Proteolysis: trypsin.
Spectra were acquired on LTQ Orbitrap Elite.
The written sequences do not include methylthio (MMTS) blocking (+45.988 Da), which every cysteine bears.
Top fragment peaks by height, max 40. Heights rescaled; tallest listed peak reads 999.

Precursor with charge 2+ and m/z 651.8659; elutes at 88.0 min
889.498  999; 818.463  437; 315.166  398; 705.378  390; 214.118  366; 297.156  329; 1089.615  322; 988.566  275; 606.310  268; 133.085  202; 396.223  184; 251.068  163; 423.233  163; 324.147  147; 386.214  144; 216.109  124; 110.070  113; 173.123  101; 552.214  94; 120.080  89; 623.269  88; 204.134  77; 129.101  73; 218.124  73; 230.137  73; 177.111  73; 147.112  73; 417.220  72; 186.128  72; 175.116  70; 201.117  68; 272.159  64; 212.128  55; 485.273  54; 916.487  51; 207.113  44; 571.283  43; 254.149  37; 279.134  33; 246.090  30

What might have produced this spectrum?
* VNTVAIVSDSIGK: near certain, 99%

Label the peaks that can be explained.
129.101 y1-H2O
147.112 y1
204.134 y2
214.118 b2
254.149 internal TVA-H2O
272.159 internal TVA
297.156 b3-H2O
315.166 b3
396.223 b4-H2O
485.273 b5
606.310 y6
705.378 y7
818.463 y8
889.498 y9
988.566 y10
1089.615 y11

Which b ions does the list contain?
b2, b3 and b5.